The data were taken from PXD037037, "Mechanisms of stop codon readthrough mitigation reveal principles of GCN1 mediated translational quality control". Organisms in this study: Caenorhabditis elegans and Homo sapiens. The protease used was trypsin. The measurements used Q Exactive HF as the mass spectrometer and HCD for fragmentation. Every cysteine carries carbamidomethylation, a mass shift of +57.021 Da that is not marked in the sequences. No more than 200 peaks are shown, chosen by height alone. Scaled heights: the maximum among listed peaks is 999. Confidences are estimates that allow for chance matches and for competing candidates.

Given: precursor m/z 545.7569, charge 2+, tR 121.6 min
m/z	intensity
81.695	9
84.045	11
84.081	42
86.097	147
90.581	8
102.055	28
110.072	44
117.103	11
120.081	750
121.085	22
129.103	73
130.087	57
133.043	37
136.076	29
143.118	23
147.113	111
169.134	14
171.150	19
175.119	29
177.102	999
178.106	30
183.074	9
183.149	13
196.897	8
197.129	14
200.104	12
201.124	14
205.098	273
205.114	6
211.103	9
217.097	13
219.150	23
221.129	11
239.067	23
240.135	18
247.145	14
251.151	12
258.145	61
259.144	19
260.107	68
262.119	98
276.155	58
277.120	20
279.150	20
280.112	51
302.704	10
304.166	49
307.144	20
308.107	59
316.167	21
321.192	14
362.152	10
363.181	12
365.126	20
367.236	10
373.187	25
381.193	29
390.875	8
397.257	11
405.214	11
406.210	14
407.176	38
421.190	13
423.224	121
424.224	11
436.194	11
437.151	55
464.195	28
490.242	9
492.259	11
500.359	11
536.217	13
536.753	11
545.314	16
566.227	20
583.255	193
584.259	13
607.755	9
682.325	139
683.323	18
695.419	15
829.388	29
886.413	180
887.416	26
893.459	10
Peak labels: 84.045 [imm. E-H2O] | 84.081 [imm. K-NH3] | 102.055 [imm. E] | 120.081 [imm. F] | 121.085 [imm. F 13C] | 129.103 [y1-H2O] | 130.087 [y1-NH3] | 133.043 [imm. C(cam)] | 147.113 [y1] | 177.102 [a2] | 178.106 [a2 13C] | 205.098 [b2] | 219.150 [int FV-CO] | 247.145 [int FV] | 258.145 [y2-H2O] | 260.107 [int VC] | 262.119 [b3] | 276.155 [y2] | 277.120 [int FE] | 280.112 [int CF-CO] | 304.166 [int GFV] | 308.107 [int CF] | 405.214 [y3-H2O] | 407.176 [int FVC] | 423.224 [y3] | 424.224 [y3 13C] | 437.151 [int CFE] | 464.195 [int GFVC] | 490.242 [b5-H2O] | 536.217 [int VCFE] | 536.753 [parent-H2O 2+] | 566.227 [y4-NH3] | 583.255 [y4] | 584.259 [y4 13C] | 682.325 [y5] | 683.323 [y5 13C] | 829.388 [y6] | 886.413 [y7] | 887.416 [y7 13C]
Candidate peptides:
#1 GFGFVCFEK 0.99
PTMs: only the fixed ones; Elemental formula: C52H71N11O13S; Calculated mass: 1089.4954 Da; Precursor mass error: +3.6 ppm; Matched intensity: 82%; Bonds covered: 7 of 8; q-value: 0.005; Precursor neutral mass: 1089.499 Da; Stretches of unproven order: G1-F2